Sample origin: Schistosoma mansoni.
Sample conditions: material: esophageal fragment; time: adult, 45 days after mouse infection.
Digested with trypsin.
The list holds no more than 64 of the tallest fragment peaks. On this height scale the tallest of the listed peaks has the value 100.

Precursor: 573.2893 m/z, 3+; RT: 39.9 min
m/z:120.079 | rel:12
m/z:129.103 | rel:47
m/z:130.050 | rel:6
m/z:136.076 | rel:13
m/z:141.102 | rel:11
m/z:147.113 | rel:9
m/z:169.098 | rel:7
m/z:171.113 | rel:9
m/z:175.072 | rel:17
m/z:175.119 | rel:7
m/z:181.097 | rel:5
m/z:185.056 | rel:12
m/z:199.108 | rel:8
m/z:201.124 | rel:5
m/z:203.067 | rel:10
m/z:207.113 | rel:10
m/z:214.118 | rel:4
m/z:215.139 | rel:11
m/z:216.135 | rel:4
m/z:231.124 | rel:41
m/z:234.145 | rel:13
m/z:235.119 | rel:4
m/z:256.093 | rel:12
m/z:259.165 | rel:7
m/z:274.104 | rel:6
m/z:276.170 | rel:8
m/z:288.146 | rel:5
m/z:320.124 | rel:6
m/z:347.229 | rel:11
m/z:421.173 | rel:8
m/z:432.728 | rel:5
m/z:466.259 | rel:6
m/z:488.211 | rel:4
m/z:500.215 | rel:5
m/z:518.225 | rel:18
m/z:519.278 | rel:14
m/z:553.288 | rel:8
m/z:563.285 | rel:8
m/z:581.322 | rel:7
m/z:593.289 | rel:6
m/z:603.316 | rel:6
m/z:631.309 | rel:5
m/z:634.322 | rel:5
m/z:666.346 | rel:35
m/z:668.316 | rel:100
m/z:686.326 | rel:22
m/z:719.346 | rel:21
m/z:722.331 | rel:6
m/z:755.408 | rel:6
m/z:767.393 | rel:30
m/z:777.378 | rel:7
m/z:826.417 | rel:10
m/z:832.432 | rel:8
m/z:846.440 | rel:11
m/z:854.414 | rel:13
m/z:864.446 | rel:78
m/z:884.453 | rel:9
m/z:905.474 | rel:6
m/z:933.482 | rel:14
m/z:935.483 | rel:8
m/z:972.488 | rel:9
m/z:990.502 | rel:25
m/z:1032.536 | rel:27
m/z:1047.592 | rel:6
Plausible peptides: {"DSAFKHPAPTFGDLSK": 0.99}
Molecular formula: C78H116N20O24; Calculated monoisotopic mass: 1716.8471 Da; Intensity explained: 69%; Bond coverage: 12 of 15; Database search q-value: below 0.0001; Precursor neutral mass: 1716.846 Da; Residues whose order the peaks leave open: D1-S2, K5-H6, G12-D13
Peak annotations:
m/z:120.079 | rel:12 | ann:imm. F
m/z:129.103 | rel:47 | ann:y1-H2O
m/z:130.050 | rel:6 | ann:?
m/z:136.076 | rel:13 | ann:?
m/z:141.102 | rel:11 | ann:internal-PA-CO
m/z:147.113 | rel:9 | ann:y1
m/z:169.098 | rel:7 | ann:internal-PA
m/z:171.113 | rel:9 | ann:internal-PT-CO
m/z:175.072 | rel:17 | ann:a2
m/z:175.119 | rel:7 | ann:?
m/z:181.097 | rel:5 | ann:internal-PT-H2O
m/z:185.056 | rel:12 | ann:b2-H2O
m/z:199.108 | rel:8 | ann:internal-PT
m/z:201.124 | rel:5 | ann:internal-LS
m/z:203.067 | rel:10 | ann:b2
m/z:207.113 | rel:10 | ann:?
m/z:214.118 | rel:4 | ann:?
m/z:215.139 | rel:11 | ann:?
m/z:216.135 | rel:4 | ann:y2-H2O
m/z:231.124 | rel:41 | ann:?
m/z:234.145 | rel:13 | ann:y2
m/z:235.119 | rel:4 | ann:internal-HP
m/z:256.093 | rel:12 | ann:b3-H2O
m/z:259.165 | rel:7 | ann:?
m/z:274.104 | rel:6 | ann:b3
m/z:276.170 | rel:8 | ann:internal-FK
m/z:288.146 | rel:5 | ann:?
m/z:320.124 | rel:6 | ann:internal-FGD
m/z:347.229 | rel:11 | ann:y3
m/z:421.173 | rel:8 | ann:b4
m/z:432.728 | rel:5 | ann:y8²⁺
m/z:466.259 | rel:6 | ann:?
m/z:488.211 | rel:4 | ann:?
m/z:500.215 | rel:5 | ann:?
m/z:518.225 | rel:18 | ann:internal-PTFGD
m/z:519.278 | rel:14 | ann:y5
m/z:553.288 | rel:8 | ann:?
m/z:563.285 | rel:8 | ann:?
m/z:581.322 | rel:7 | ann:?
m/z:593.289 | rel:6 | ann:?
m/z:603.316 | rel:6 | ann:?
m/z:631.309 | rel:5 | ann:internal-PTFGDL
m/z:634.322 | rel:5 | ann:?
m/z:666.346 | rel:35 | ann:y6
m/z:668.316 | rel:100 | ann:b6-H2O
m/z:686.326 | rel:22 | ann:b6
m/z:719.346 | rel:21 | ann:?
m/z:722.331 | rel:6 | ann:?
m/z:755.408 | rel:6 | ann:?
m/z:767.393 | rel:30 | ann:y7
m/z:777.378 | rel:7 | ann:b15-H2O²⁺
m/z:826.417 | rel:10 | ann:a8
m/z:832.432 | rel:8 | ann:?
m/z:846.440 | rel:11 | ann:y8-H2O
m/z:854.414 | rel:13 | ann:b8
m/z:864.446 | rel:78 | ann:y8
m/z:884.453 | rel:9 | ann:?
m/z:905.474 | rel:6 | ann:?
m/z:933.482 | rel:14 | ann:?
m/z:935.483 | rel:8 | ann:y9
m/z:972.488 | rel:9 | ann:?
m/z:990.502 | rel:25 | ann:?
m/z:1032.536 | rel:27 | ann:y10
m/z:1047.592 | rel:6 | ann:?
Likely co-fragmented peptide: IRQLEDELESTETR (3+), giving y1 175.12, y5 593.29, y6 722.33, b6 755.41, b7 884.45